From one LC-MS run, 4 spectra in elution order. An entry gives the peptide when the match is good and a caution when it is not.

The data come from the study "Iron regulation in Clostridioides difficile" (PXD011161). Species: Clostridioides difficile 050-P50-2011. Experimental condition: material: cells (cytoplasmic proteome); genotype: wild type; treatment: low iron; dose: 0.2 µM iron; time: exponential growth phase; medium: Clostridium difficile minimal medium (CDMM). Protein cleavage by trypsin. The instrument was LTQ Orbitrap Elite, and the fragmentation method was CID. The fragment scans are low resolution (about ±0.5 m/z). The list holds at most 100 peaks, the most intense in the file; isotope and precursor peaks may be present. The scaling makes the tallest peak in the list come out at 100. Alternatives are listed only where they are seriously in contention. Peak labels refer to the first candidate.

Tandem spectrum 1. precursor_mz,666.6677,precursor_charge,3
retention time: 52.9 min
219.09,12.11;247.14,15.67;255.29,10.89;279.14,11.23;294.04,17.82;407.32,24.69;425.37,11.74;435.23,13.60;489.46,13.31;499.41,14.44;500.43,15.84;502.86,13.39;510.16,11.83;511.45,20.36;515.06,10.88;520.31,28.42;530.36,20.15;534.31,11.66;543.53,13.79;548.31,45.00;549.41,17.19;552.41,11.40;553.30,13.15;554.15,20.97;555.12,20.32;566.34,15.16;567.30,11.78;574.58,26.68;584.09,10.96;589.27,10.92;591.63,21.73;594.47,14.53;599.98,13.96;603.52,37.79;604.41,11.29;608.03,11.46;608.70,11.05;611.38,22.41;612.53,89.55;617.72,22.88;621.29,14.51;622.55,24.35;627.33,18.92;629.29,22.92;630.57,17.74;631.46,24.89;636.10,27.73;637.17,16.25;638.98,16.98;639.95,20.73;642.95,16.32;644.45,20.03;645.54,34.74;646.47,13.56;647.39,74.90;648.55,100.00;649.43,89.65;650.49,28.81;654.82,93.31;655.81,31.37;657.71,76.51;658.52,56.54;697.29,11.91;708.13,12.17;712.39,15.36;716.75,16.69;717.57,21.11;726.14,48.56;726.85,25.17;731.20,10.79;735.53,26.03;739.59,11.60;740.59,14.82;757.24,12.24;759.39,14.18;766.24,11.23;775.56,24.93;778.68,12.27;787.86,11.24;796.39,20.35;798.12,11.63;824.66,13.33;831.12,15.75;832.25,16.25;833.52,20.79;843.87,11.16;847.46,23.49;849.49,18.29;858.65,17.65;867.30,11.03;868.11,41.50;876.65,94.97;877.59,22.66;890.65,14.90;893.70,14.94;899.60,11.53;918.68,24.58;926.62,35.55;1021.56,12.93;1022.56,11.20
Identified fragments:
- 247.14: b2
- 407.32: y3
- 435.23: b4
- 489.46: b9++
- 511.45: y9++
- 520.31: y4
- 548.31: b5
- 549.41: b5 isotope
- 612.53: y11++
- 647.39: b6
- 648.55: y5
- 726.14: y13++
- 735.53: y6
- 775.56: b7
- 849.49: y7
- 876.65: y16++
- 890.65: b8
- 1021.56: y9
Best candidate: FVSTLVQDSN(+0.98)GNSQLIM(+15.99)K
Chance of being right: 95%
Modified residues: deamidation on N10 and oxidation on M17; Formula: C85H140N22O31S; Mass error: +1.9 ppm; Bonds covered: 12 of 17

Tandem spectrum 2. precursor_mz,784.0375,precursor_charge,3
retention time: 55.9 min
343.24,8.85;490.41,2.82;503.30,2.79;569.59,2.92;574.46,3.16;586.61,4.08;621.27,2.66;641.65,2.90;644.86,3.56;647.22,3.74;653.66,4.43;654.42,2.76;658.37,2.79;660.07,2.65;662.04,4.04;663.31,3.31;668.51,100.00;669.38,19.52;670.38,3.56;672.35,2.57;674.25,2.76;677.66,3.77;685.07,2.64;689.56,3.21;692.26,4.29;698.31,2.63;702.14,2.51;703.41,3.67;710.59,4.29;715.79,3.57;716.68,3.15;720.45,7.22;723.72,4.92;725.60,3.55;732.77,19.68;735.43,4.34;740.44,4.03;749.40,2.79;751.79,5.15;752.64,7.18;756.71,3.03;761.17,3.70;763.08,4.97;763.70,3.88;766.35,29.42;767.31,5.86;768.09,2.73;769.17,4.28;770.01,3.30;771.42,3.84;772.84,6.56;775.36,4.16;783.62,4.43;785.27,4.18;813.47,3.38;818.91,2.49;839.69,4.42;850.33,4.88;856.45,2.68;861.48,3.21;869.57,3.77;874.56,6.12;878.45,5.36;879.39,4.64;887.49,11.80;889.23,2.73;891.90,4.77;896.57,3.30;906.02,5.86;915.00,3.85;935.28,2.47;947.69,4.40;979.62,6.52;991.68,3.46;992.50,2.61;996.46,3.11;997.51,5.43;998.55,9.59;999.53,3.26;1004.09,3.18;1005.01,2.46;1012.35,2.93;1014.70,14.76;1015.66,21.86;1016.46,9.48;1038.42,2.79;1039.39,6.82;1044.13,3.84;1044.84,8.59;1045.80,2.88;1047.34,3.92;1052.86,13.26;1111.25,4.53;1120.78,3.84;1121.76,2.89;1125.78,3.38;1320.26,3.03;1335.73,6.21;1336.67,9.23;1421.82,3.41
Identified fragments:
- 668.51: y13++
- 674.25: b6
- 732.77: y14++
- 887.49: b8
- 998.55: b9-NH3
- 999.53: b9-NH3 isotope
- 1015.66: b9
- 1044.84: b20++
- 1052.86: y20++
- 1335.73: y13
Best candidate: M(+15.99)VPNTN(+0.98)NVQPGGNNSSLSFLDK
Chance of being right: 30%
Close rivals: M(+15.99)VPN(+0.98)TNNVQPGGNNSSLSFLDK - 25%; M(+15.99)VPNTNN(+0.98)VQPGGNNSSLSFLDK - 10%; M(+15.99)VPNTNNVQPGGNN(+0.98)SSLSFLDK - 10%; other - 25%

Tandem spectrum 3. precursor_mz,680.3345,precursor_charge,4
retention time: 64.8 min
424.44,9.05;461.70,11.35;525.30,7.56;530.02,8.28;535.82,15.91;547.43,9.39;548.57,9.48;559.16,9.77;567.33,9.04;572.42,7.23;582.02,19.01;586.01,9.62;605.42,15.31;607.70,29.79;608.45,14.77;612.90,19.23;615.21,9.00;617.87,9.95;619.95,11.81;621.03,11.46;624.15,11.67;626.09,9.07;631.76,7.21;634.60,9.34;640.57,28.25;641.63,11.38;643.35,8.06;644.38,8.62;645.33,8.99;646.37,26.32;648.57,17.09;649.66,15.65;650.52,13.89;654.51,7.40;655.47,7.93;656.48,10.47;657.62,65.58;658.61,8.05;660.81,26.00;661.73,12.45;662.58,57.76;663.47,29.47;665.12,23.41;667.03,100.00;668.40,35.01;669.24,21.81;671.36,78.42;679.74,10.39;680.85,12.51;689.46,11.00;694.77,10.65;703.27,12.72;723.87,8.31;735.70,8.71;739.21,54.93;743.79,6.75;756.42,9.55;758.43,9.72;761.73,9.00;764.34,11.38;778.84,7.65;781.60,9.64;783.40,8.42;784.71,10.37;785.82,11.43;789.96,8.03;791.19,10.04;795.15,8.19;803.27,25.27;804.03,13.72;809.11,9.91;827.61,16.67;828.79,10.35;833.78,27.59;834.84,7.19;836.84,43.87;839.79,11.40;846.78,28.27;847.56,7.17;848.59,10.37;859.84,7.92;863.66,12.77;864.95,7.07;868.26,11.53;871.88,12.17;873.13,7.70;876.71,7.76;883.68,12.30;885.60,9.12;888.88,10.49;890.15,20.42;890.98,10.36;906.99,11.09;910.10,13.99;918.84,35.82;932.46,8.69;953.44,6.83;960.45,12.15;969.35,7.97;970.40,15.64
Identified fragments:
- 657.62: y12++
- 668.40: b6
- 739.21: y13++
- 918.84: y17++
- 969.35: y18++
Best candidate: TTM(+15.99)FNGLTGSSQYVGN(+0.98)WPGVTVEKK
Chance of being right: 50%
Close rivals: TTM(+15.99)FN(+0.98)GLTGSSQYVGNWPGVTVEKK - 30%; TTM(+15.99)FNGLTGSSQ(+0.98)YVGNWPGVTVEKK - 5%; other - 15%

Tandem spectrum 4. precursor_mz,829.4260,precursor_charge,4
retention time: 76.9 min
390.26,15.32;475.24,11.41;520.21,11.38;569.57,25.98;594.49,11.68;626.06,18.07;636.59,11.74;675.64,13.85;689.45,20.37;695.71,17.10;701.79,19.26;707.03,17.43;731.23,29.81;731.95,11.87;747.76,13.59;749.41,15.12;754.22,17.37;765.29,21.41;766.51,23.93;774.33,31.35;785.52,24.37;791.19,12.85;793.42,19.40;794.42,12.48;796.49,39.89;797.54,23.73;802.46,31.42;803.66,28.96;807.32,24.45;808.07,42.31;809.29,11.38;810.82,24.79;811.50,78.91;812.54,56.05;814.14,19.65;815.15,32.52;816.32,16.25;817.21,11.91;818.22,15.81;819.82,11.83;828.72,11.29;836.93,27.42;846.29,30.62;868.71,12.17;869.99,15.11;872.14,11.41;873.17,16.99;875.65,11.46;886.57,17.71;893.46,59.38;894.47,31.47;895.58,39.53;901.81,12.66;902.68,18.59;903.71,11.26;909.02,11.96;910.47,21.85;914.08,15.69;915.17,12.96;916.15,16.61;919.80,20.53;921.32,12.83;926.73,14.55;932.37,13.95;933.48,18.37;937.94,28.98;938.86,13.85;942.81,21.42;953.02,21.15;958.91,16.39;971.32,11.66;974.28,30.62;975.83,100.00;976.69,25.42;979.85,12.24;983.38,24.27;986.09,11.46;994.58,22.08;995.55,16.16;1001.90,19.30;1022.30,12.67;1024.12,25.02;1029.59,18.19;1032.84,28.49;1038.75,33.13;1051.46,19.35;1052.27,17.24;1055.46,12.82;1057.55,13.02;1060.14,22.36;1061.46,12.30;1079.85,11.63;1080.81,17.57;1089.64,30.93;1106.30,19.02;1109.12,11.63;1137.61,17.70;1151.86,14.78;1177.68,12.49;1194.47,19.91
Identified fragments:
- 390.26: y3
- 689.45: y6
- 796.49: b16++
- 846.29: b17++
- 893.46: y8
- 894.47: y8 isotope
- 895.58: b18++
- 910.47: b9
- 953.02: b19++
- 994.58: y9
- 995.55: y9 isotope
- 1038.75: b11
- 1089.64: y20++
- 1137.61: b12
- 1194.47: y11
Best candidate: QIAINAGLEGAVIVQNVVN(+0.98)SEAETGFDALNEK
Chance of being right: 55%
Close rivals: QIAINAGLEGAVIVQN(+0.98)VVNSEAETGFDALNEK - 20%; other - 25%